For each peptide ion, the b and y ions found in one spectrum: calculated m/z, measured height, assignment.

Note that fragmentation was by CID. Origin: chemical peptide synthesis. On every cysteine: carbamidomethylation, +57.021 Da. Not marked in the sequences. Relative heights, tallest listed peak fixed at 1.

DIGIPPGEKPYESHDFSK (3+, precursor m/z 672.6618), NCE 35
229.118;0.03 "b2+", 286.140;0.08 "b3+"
317.153;0.01 "y5++", 360.669;0.01 "y6++"
381.213;0.01 "y3+", 399.224;0.08 "b4+"
425.190;0.01 "y7++", 454.248;0.01 "b9++"
496.240;0.01 "y4+", 496.277;0.01 "b5+"
555.249;0.01 "y9++", 584.306;0.01 "b11++"
619.296;0.01 "y10++", 633.299;0.01 "y5+"
650.351;0.01 "b7+", 683.817;0.01 "y11++"
692.343;0.01 "b13++", 712.328;0.01 "y12++"
760.854;0.01 "y13++", 760.873;0.01 "b14++"
779.393;0.01 "b8+", 809.381;1.00 "y14++"
818.386;0.01 "b15++", 865.923;0.01 "y15++"
894.434;0.14 "y16++", 907.488;0.01 "b9+"
935.436;0.01 "b17++", 950.976;0.01 "y17++"
1004.541;0.01 "b10+", 1012.437;0.01 "y8+"
1109.490;0.01 "y9+", 1167.604;0.01 "b11+"
1237.585;0.01 "y10+", 1296.647;0.01 "b12+"
1423.649;0.01 "y12+", 1520.702;0.01 "y13+"
1520.738;0.01 "b14+"

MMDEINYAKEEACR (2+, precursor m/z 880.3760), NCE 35
263.088;0.01 "b2+", 335.150;0.04 "y2+"
378.115;0.10 "b3+", 406.187;0.20 "y3+"
432.206;0.01 "y7++", 507.158;0.14 "b4+"
513.737;0.03 "y8++", 535.229;0.26 "y4+"
570.759;0.06 "y9++", 613.265;0.01 "b10++"
620.242;0.06 "b5+", 627.301;0.16 "y10++"
664.272;0.47 "y5+", 677.786;0.01 "b11++"
691.822;0.50 "y11++", 713.305;0.01 "b12++"
734.285;0.06 "b6+", 749.336;0.29 "y12++"
792.367;0.54 "y6+", 793.320;0.11 "b13++"
814.856;0.16 "y13++", 863.404;0.86 "y7+"
897.348;0.07 "b7+", 968.385;0.08 "b8+"
1026.467;0.51 "y8+", 1096.480;0.03 "b9+"
1140.510;1.00 "y9+", 1225.523;0.11 "b10+"
1253.594;0.24 "y10+", 1354.565;0.14 "b11+"
1382.637;0.04 "y11+", 1425.603;0.03 "b12+"
1497.664;0.10 "y12+", 1585.633;0.03 "b13+"
1628.704;0.01 "y13+"

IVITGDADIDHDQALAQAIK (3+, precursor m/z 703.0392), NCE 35
213.160;0.03 "b2+", 230.150;0.01 "y4++"
260.197;0.01 "y2+", 322.211;0.01 "y6++"
326.244;0.02 "b3+", 331.234;0.01 "y3+"
427.292;0.02 "b4+", 459.293;0.01 "y4+"
479.272;0.01 "y9++", 484.313;0.01 "b5+"
530.330;0.01 "y5+", 547.801;0.01 "y10++"
575.791;0.01 "b11++", 599.340;0.01 "b6+"
605.315;0.01 "y11++", 643.414;0.01 "y6+"
661.857;0.02 "y12++", 670.377;0.01 "b7+"
697.333;0.01 "b13++", 714.451;0.01 "y7+"
719.370;0.02 "y13++", 732.852;0.01 "b14++"
754.889;0.03 "y14++", 785.404;0.01 "b8+"
789.394;0.01 "b15++", 812.402;0.05 "y15++"
824.912;0.01 "b16++", 840.913;0.27 "y16++"
891.437;0.40 "y17++", 898.488;0.01 "b9+"
924.460;0.01 "b18++", 947.979;1.00 "y18++"
957.536;0.01 "y9+", 981.002;0.01 "b19++"
997.513;0.03 "y19++", 1013.515;0.01 "b10+"
1094.595;0.01 "y10+", 1150.574;0.01 "b11+"
1209.622;0.01 "y11+", 1265.601;0.01 "b12+"
1322.706;0.01 "y12+", 1393.659;0.01 "b13+"
1437.733;0.01 "y13+", 1464.697;0.01 "b14+"
1577.781;0.01 "b15+"

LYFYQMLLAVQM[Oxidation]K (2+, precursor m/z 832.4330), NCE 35
277.155;0.09 "b2+", 294.148;0.10 "y2+"
353.202;0.01 "y6++", 422.207;0.44 "y3+"
424.223;0.12 "b3+", 475.264;0.16 "y8++"
521.275;0.36 "y4+", 587.286;0.11 "b4+"
592.312;1.00 "y5+", 620.825;0.06 "y10++"
694.359;0.20 "y11++", 705.396;0.78 "y6+"
715.345;0.15 "b5+", 775.891;0.19 "y12++"
818.480;0.61 "y7+", 846.385;0.10 "b6+"
949.521;0.29 "y8+", 959.470;0.47 "b7+"
1072.554;0.46 "b8+", 1077.579;0.43 "y9+"
1143.591;0.23 "b9+", 1242.659;0.42 "b10+"
1370.718;0.05 "b11+", 1387.711;0.09 "y11+"
1517.753;0.21 "b12+", 1550.775;0.01 "y12+"

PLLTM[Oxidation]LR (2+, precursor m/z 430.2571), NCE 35
175.119;0.01 "y1+", 211.144;0.35 "b2+"
288.203;0.04 "y2+", 324.228;0.11 "b3+"
325.189;0.03 "y5++", 381.731;0.01 "y6++"
425.276;0.01 "b4+", 435.238;0.03 "y3+"
536.286;0.31 "y4+", 572.311;0.02 "b5+"
649.370;1.00 "y5+", 685.395;0.02 "b6+"
762.454;0.13 "y6+"

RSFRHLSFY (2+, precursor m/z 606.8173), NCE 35
182.081;0.09 "y1+", 244.140;0.02 "b2+"
274.159;0.01 "b4++", 329.150;0.04 "y2+"
342.688;0.01 "b5++", 391.209;0.01 "b3+"
399.230;0.01 "b6++", 416.182;0.01 "y3+"
485.251;0.02 "y7++", 516.280;1.00 "b8++"
528.767;0.02 "y8++", 529.266;0.02 "y4+"
547.310;0.01 "b4+", 666.325;0.01 "y5+"
684.369;0.01 "b5+", 797.453;0.01 "b6+"
822.426;0.02 "y6+", 884.485;0.03 "b7+"
969.494;0.03 "y7+", 1031.553;0.34 "b8+"

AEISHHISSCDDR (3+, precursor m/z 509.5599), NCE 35
175.119;0.04 "y1+", 201.087;0.11 "b2+"
203.090;0.01 "y3++", 269.635;0.01 "b5++"
283.105;0.01 "y4++", 290.146;0.18 "y2+"
314.171;0.02 "b3+", 326.621;0.01 "y5++"
338.164;0.03 "b6++", 370.137;0.01 "y6++"
394.706;0.07 "b7++", 401.203;0.01 "b4+"
405.173;0.02 "y3+", 426.679;0.03 "y7++"
438.222;0.08 "b8++", 481.738;0.02 "b9++"
495.209;0.06 "y8++", 538.262;0.01 "b5+"
561.753;0.01 "b10++", 563.738;0.10 "y9++"
565.203;0.03 "y4+", 607.254;0.41 "y10++"
619.267;0.36 "b11++", 652.236;0.08 "y5+"
663.796;1.00 "y11++", 675.321;0.12 "b6+"
676.780;0.09 "b12++", 728.318;0.04 "y12++"
739.268;0.19 "y6+", 788.405;0.02 "b7+"
852.352;0.04 "y7+", 875.437;0.01 "b8+"
962.469;0.01 "b9+", 989.411;0.04 "y8+"
1122.500;0.01 "b10+", 1126.469;0.01 "y9+"

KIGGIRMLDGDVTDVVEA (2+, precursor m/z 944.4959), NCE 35
299.208;0.01 "b3+", 318.166;0.01 "y3+"
356.229;0.01 "b4+", 417.234;0.01 "y4+"
469.313;0.01 "b5+", 492.787;0.01 "b9++"
521.297;0.01 "b10++", 532.261;0.03 "y5+"
578.811;0.03 "b11++", 625.414;0.02 "b6+"
628.345;0.07 "b12++", 633.309;0.01 "y6+"
678.869;0.05 "b13++", 710.343;0.01 "y13++"
732.377;0.02 "y7+", 736.382;0.47 "b14++"
756.455;0.03 "b7+", 766.885;0.01 "y14++"
785.917;0.79 "b15++", 795.396;0.01 "y15++"
823.906;0.01 "y16++", 835.451;1.00 "b16++"
847.404;0.01 "y8+", 869.539;0.08 "b8+"
880.448;0.03 "y17++", 899.972;0.62 "b17++"
904.426;0.05 "y9+", 984.566;0.42 "b9+"
1019.453;0.01 "y10+", 1041.587;0.02 "b10+"
1132.537;0.01 "y11+", 1156.614;0.16 "b11+"
1255.683;0.11 "b12+", 1263.577;0.01 "y12+"
1356.730;0.06 "b13+", 1419.678;0.01 "y13+"
1471.757;0.06 "b14+", 1532.762;0.01 "y14+"
1570.826;0.04 "b15+", 1589.784;0.01 "y15+"
1646.805;0.03 "y16+", 1669.894;0.02 "b16+"
1759.890;0.01 "y17+"

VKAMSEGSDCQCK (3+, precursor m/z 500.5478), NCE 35
147.113;0.10 "y1+", 154.075;0.01 "y2++"
218.105;0.01 "y3++", 228.171;0.36 "b2+"
259.144;0.01 "b5++", 298.120;0.29 "y4++"
299.208;0.09 "b3+", 307.143;0.40 "y2+"
323.665;0.25 "b6++", 352.176;0.12 "b7++"
355.633;0.61 "y5++", 395.692;0.24 "b8++"
399.149;0.54 "y6++", 427.660;1.00 "y7++"
430.248;0.40 "b4+", 435.202;0.50 "y3+"
453.205;0.95 "b9++", 492.181;0.17 "y8++"
517.280;0.16 "b5+", 533.221;0.17 "b10++"
535.698;0.61 "y9++", 595.233;0.92 "y4+"
597.250;0.25 "b11++", 601.218;0.14 "y10++"
636.736;0.61 "y11++", 646.323;0.61 "b6+"
677.265;0.58 "b12++", 700.784;0.26 "y12++"
703.344;0.29 "b7+", 710.260;0.83 "y5+"
790.376;0.24 "b8+", 797.292;0.23 "y6+"
854.313;0.32 "y7+", 905.403;0.09 "b9+"
983.356;0.01 "y8+", 1065.434;0.03 "b10+"
1070.388;0.02 "y9+", 1193.493;0.01 "b11+"

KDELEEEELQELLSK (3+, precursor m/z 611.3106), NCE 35
234.145;0.33 "y2+", 243.632;0.02 "b4++"
244.129;0.02 "b2+", 295.181;0.01 "y5++"
308.153;0.01 "b5++", 347.229;0.33 "y3+"
359.211;0.07 "y6++", 372.674;0.02 "b6++"
373.172;0.03 "b3+", 415.753;0.18 "y7++"
437.195;0.05 "b7++", 460.313;0.25 "y4+"
480.274;0.05 "y8++", 486.256;0.10 "b4+"
501.717;0.24 "b8++", 544.795;0.18 "y9++"
558.259;0.41 "b9++", 589.356;0.51 "y5+"
615.298;0.06 "b5+", 622.288;0.09 "b10++"
673.838;0.02 "y11++", 686.809;0.39 "b11++"
717.414;0.76 "y6+", 730.380;0.02 "y12++"
743.351;0.64 "b12++", 744.341;0.23 "b6+"
794.901;0.01 "y13++", 799.893;1.00 "b13++"
830.498;0.17 "y7+", 843.409;0.38 "b14++"
852.415;0.02 "y14++", 873.384;0.13 "b7+"
959.541;0.07 "y8+", 1002.426;0.36 "b8+"
1088.583;0.01 "y9+", 1115.510;0.10 "b9+"
1243.569;0.01 "b10+", 1372.611;0.01 "b11+"
1485.696;0.01 "b12+"

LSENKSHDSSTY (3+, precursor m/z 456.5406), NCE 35
182.081;0.17 "y1+", 201.123;0.01 "b2+"
283.129;0.01 "y2+", 286.656;0.01 "b5++"
330.166;0.01 "b3+", 330.172;0.01 "b6++"
355.143;0.01 "y6++", 370.161;0.01 "y3+"
398.659;0.01 "y7++", 398.701;0.01 "b7++"
444.209;0.01 "b4+", 457.193;0.01 "y4+"
499.731;0.01 "b9++", 519.728;0.01 "y9++"
543.247;0.04 "b10++", 572.220;0.01 "y5+"
593.770;1.00 "b11++", 627.765;0.05 "y11++"
659.336;0.01 "b6+", 709.279;0.01 "y6+"
796.311;0.01 "y7+", 796.395;0.01 "b7+"
911.422;0.01 "b8+", 924.406;0.01 "y8+"
998.454;0.01 "b9+", 1085.486;0.01 "b10+"

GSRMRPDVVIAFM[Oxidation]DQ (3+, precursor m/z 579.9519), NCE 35
262.103;0.11 "y2+", 301.162;0.01 "b3+"
343.182;0.01 "b6++", 409.139;0.06 "y3+"
432.202;0.01 "b4+", 450.229;0.01 "b8++"
499.764;0.10 "b9++", 556.207;0.24 "y4+"
556.306;0.24 "b10++", 588.303;0.01 "b5+"
591.824;0.21 "b11++", 627.244;0.08 "y5+"
665.358;0.33 "b12++", 685.356;0.01 "b6+"
719.347;0.01 "y12++", 738.876;1.00 "b13++"
740.328;0.36 "y6+", 796.390;0.44 "b14++"
797.397;0.18 "y13++", 800.383;0.01 "b7+"
839.397;0.01 "y7+", 840.913;0.01 "y14++"
899.452;0.01 "b8+", 938.465;0.01 "y8+"
1053.492;0.01 "y9+", 1150.545;0.01 "y10+"

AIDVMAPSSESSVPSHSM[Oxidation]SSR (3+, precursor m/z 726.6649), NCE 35
262.151;0.01 "y2+", 300.155;0.08 "b3+"
349.183;0.01 "y3+", 360.658;0.01 "y6++"
399.224;0.09 "b4+", 404.174;0.01 "y7++"
452.701;0.03 "y8++", 496.218;0.01 "y4+"
502.235;0.02 "y9++", 530.264;0.09 "b5+"
545.751;0.01 "y10++", 583.250;0.03 "y5+"
589.267;0.02 "y11++", 601.301;0.22 "b6+"
697.304;0.02 "y13++", 698.354;0.03 "b7+"
720.309;0.03 "y6+", 740.820;0.02 "y14++"
785.386;0.01 "b8+", 789.347;1.00 "y15++"
798.372;0.03 "b16++", 807.341;0.01 "y7+"
824.865;0.68 "y16++", 841.888;0.01 "b17++"
872.418;0.01 "b9+", 890.385;0.97 "y17++"
904.394;0.03 "y8+", 939.920;0.17 "y18++"
958.922;0.02 "b19++", 1001.461;0.01 "b10+"
1003.463;0.01 "y9+", 1088.493;0.01 "b11+"
1090.495;0.01 "y10+", 1175.525;0.01 "b12+"
1177.527;0.01 "y11+", 1274.593;0.01 "b13+"
1306.569;0.01 "y12+", 1371.646;0.01 "b14+"